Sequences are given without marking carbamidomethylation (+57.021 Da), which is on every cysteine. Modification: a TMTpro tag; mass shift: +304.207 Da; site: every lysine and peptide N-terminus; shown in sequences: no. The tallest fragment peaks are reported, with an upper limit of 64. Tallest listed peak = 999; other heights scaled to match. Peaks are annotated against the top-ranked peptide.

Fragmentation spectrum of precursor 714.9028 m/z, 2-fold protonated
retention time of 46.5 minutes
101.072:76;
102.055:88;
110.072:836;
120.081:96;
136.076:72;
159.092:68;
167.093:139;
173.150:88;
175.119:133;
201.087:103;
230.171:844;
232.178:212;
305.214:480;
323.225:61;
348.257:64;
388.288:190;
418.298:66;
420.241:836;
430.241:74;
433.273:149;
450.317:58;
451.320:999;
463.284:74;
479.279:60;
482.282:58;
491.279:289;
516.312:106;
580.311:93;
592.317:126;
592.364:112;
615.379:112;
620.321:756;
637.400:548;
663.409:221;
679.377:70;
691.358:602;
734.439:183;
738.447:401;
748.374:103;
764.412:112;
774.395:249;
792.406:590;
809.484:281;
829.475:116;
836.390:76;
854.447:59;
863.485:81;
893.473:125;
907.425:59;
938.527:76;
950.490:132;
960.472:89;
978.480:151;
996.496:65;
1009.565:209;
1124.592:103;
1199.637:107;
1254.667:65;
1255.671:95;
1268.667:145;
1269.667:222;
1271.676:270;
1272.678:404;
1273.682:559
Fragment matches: 102.055 E immonium, 159.092 W immonium, 201.087 internal AE, 305.214 intact tag, 420.241 b1, 451.320 y1, 463.284 a2, 491.279 b2, 620.321 b3, 637.400 y2, 691.358 b4, 738.447 y3, 764.412 a5, 774.395 b5-H2O, 792.406 b5, 809.484 y4, 938.527 y5, 950.490 a6, 960.472 b6-H2O, 978.480 b6, 1009.565 y6
Best hit: DAEATWK (confident)
PTMs: only the fixed ones
Molecular formula: C52[13C]14H103N11[15N]4O19
Theoretical neutral mass: 1427.7906 Da
Mass error: +0.3 ppm
Matched intensity: 51%
Cleavages seen: 6 of 6
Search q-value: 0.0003
Neutral mass: 1427.791 Da
Residues the ladder does not order: none

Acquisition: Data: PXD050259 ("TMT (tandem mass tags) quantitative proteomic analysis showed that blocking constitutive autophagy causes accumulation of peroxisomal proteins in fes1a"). The sample was prepared from Arabidopsis thaliana. Sample conditions: material: seedlings; medium: MS solid medium. The proteins were cleaved with trypsin. Acquired on Q Exactive HF with HCD.